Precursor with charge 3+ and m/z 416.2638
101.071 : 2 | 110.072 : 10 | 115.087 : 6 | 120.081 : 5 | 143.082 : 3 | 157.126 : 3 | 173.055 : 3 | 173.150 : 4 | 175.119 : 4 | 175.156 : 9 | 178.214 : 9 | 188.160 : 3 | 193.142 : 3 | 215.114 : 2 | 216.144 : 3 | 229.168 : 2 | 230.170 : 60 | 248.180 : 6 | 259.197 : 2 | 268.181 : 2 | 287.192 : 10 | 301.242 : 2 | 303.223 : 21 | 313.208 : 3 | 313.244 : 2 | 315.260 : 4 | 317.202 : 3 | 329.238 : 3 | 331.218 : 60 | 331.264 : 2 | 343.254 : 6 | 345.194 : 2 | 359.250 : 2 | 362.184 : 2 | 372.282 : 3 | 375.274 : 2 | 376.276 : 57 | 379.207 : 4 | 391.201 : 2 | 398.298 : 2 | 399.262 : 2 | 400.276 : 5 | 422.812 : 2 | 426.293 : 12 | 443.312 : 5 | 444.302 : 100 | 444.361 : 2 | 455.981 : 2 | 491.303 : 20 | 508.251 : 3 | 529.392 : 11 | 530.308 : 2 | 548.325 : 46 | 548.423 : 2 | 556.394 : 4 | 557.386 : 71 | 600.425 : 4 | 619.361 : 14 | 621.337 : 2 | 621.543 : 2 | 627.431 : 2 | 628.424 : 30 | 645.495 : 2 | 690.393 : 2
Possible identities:
1. [TMT6plex]-TLLAAGDK[TMT6plex] [very high]
PTMs: a TMT 6/10/11-plex tag on the N-terminus and a TMT 6/10/11-plex tag on K8
Error: -0.2 ppm
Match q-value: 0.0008
From protein: Parvalbumin alpha (Pvalb, P32848)
Residues: 85-92
Stretches of unproven order: none
Peak identities: {"AA-CO internal": 115.087, "AA internal": 143.082, "GD internal": 173.055, "cleaved tag": 230.170, "a1": 303.223, "b1": 331.218, "y1-NH3": 359.250, "y1": 376.276, "b2-H2O": 426.293, "b2": 444.302, "y2": 491.303, "a3": 529.392, "y3-H2O": 530.308, "y3": 548.325, "b3": 557.386, "a4": 600.425, "y4": 619.361, "b4": 628.424, "y5": 690.393}

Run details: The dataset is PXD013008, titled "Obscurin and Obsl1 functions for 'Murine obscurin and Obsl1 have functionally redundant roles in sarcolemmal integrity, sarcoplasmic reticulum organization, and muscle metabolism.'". The sample was taken from Mus musculus. Conditions of this sample: run type: fraction series; material: soleus muscle. Cleavage enzyme: trypsin. Instrument and fragmentation method: LTQ Orbitrap Elite, HCD.